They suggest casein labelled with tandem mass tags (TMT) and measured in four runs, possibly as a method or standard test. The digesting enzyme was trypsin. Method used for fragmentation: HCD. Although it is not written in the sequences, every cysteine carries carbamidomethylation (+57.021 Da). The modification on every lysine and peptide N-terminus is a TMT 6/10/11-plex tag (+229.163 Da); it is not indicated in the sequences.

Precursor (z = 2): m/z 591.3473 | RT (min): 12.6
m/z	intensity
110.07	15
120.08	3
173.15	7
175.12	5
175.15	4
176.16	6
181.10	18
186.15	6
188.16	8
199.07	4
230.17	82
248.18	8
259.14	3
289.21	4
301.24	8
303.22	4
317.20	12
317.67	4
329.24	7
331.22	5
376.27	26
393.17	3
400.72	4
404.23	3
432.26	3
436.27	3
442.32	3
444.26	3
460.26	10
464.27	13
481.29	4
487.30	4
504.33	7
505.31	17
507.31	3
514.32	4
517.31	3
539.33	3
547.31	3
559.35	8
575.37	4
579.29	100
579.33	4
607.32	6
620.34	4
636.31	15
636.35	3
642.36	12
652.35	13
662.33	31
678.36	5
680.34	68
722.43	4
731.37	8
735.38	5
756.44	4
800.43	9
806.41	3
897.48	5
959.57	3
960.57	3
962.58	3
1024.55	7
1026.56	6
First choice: TEFAGAK [probable]
Mods: only the fixed ones; Chemical formula: C48[13C]8H90N10[15N]2O15; Precursor error: -4.8 ppm; Backbone bonds with an ion: 6 of 6; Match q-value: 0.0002; Measured neutral mass: 1180.680 Da; Order not fixed by the main ion series: none
Peak assignments:
ion	m/z
immonium F	120.08
intact tag	230.17
a1	303.22
b1	331.22
y1	376.27
a2	432.26
b2	460.26
y3-NH3	487.30
y3	504.33
y4	575.37
a3	579.33
b3	607.32
b4	678.36
y5	722.43
b5	735.38
b6	806.41